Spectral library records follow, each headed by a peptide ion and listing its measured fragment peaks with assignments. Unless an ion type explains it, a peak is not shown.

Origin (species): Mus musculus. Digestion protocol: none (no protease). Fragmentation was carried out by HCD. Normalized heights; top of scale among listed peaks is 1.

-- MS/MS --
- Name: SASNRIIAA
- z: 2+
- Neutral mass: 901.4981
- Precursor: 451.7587
# MZ	relative abundance	Annotation
131.082	1.00	a_2
744.438	0.88	y_7
161.093	0.74	y_2
742.422	0.60	b_7
159.077	0.51	b_2
629.338	0.48	b_6
516.254	0.30	b_5
714.428	0.24	a_7
813.460	0.13	b_8
601.343	0.13	a_6
258.631	0.12	b_5++
657.406	0.10	y_6
315.173	0.10	b_6++
185.129	0.08	int. IA
815.476	0.07	y_8
306.168	0.07	b_6-H2O++
398.228	0.05	b_8-H2O++
358.185	0.05	int. SNR
724.412	0.05	b_7-H2O
471.269	0.04	int. SNRI
157.134	0.04	int. IA-CO
362.710	0.04	b_7-H2O++
227.176	0.04	int. II
371.715	0.04	b_7++
785.462	0.04	a_8
726.428	0.03	y_7-H2O
199.181	0.03	int. II-CO
611.328	0.03	b_6-H2O
How sure: 0.99